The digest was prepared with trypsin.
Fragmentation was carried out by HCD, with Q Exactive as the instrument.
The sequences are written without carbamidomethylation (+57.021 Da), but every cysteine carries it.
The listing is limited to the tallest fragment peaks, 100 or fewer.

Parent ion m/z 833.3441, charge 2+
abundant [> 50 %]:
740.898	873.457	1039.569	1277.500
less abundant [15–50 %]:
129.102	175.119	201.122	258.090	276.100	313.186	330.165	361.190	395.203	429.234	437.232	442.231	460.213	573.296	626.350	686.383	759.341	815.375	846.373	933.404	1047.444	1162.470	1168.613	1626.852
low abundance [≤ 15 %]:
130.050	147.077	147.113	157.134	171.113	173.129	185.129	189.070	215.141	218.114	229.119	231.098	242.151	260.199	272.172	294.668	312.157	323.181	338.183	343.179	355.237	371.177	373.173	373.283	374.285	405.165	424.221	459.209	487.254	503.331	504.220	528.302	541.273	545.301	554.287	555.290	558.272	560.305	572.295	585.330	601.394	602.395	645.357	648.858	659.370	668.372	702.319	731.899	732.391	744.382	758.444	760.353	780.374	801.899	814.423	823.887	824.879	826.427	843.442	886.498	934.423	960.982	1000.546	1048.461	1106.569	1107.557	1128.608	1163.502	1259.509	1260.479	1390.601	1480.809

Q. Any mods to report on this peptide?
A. No modification to report.

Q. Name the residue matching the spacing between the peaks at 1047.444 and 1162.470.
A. The separation is 115.026, consistent with aspartate (D) at residue mass 115.027.

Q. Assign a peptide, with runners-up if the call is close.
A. MGSIDDNSSGGSYGYR (near certain, 99%)

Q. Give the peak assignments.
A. [(1277.500, "y12"), (846.373, "y8"), (933.404, "y9"), (276.100, "b3"), (759.341, "y7"), (1047.444, "y10"), (1162.470, "y11"), (175.119, "y1"), (395.203, "y3"), (258.090, "b3-18"), (702.319, "y6"), (189.070, "b2"), (558.272, "y4"), (504.220, "b5"), (1390.601, "y13"), (373.173, "int. GSID"), (338.183, "y2"), (371.177, "b4-18"), (1260.479, "y12-17"), (1259.509, "y12-18")]

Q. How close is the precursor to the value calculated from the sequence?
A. Expected m/z 833.3441; deviation 0.0 ppm.

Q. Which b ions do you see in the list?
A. b2, b3 and b5.